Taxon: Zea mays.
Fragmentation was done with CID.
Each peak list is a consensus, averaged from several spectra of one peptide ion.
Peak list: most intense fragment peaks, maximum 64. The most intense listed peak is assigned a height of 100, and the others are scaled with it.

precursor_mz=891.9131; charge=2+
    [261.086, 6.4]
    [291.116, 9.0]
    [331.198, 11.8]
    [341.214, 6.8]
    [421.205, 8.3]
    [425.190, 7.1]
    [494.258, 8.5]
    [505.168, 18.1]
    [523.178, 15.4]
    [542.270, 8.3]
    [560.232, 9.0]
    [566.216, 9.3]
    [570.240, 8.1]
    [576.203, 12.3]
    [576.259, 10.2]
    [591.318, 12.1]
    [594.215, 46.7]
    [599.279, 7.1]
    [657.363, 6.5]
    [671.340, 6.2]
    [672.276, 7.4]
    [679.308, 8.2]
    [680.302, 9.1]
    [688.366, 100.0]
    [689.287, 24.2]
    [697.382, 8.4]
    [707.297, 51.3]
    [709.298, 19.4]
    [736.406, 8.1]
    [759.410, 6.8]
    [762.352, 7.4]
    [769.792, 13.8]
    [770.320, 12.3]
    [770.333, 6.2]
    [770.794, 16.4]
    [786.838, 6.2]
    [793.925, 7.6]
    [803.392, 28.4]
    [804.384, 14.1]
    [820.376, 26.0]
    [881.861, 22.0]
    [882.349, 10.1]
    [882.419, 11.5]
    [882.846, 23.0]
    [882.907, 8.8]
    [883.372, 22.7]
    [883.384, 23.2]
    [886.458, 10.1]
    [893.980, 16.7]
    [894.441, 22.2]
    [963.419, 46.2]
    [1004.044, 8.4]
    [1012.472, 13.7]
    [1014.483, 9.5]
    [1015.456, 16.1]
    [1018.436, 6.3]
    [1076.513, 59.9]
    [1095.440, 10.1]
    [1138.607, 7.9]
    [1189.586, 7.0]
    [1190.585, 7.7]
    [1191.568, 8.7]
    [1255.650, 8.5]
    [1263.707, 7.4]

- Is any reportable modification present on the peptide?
  Yes (carbamidomethylation on C8).

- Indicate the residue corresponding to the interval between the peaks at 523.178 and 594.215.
  Here the gap is 71.037, a match for alanine (A) with its residue mass of 71.037.

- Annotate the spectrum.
  688.366 -> y_6; 1076.513 -> y_9; 707.297 -> b_6; 594.215 -> b_5; 963.419 -> y_8; 803.392 -> y_7; 820.376 -> b_7; 689.287 -> b_6-H2O; 883.384 -> precursor-NH3 2+; 505.168 -> b_4-H2O; 523.178 -> b_4; 804.384 -> y_7 isotope; 576.203 -> b_5-H2O; 591.318 -> y_5; 1095.440 -> b_9; 566.216 -> a_5; 882.907 -> precursor-H2O 2+; 494.258 -> y_4; 679.308 -> a_6; 1190.585 -> y_10 isotope; 1189.586 -> y_10; 261.086 -> b_2; 671.340 -> y_6-NH3

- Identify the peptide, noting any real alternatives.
  EMFDAIIC(cam)DPPYGVR
Conf.: 0.99

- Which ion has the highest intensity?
  The peak at m/z 688.366 belongs to y_6, i.e. the last 6 residues (PPYGVR), charge 1+.